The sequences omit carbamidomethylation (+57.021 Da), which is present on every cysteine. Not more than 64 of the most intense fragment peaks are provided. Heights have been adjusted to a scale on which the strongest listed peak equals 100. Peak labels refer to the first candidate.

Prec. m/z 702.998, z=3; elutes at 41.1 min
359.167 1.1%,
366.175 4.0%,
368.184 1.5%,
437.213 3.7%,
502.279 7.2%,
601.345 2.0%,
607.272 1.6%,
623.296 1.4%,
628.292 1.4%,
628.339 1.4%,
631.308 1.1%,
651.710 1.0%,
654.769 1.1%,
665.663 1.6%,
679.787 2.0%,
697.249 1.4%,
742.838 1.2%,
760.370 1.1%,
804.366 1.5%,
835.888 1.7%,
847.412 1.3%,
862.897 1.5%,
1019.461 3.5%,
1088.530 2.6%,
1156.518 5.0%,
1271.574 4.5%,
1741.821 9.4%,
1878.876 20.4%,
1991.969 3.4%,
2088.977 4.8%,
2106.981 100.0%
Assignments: 502.28 y4, 601.35 y5, 847.41 y7, 1019.46 y9, 1156.52 y10, 607.27 y11²⁺, 742.84 y14²⁺, 835.89 y15²⁺, 1741.82 y16, 1878.88 y17, 1991.97 y18, 366.18 b3, 437.21 b4, 623.30 b5, 1088.53 b10, 862.90 y16-NH3²⁺, 2106.98 precursor
Top candidate: DIHAWTLGGHGDDMVPMVR [firm, 99%]
Modified residues: none | Intensity explained: 87% | Bond coverage: 11 of 18 | From protein: Malate dehydrogenase (mdh, B8GVT2) | Position in protein: 167-185 | Organism: Caulobacter vibrioides | Observed mass: 2105.972 Da | Residues whose order the peaks leave open: T6-G8, G11-D12, D13-M14, P16-R19

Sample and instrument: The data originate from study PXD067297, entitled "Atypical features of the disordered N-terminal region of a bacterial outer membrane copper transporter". Organism: Caulobacter vibrioides NA1000. Sample details: strain: NA1000; medium: PYE. Proteins were proteolysed with trypsin. The mass spectrometer used for acquisition was timsTOF Pro.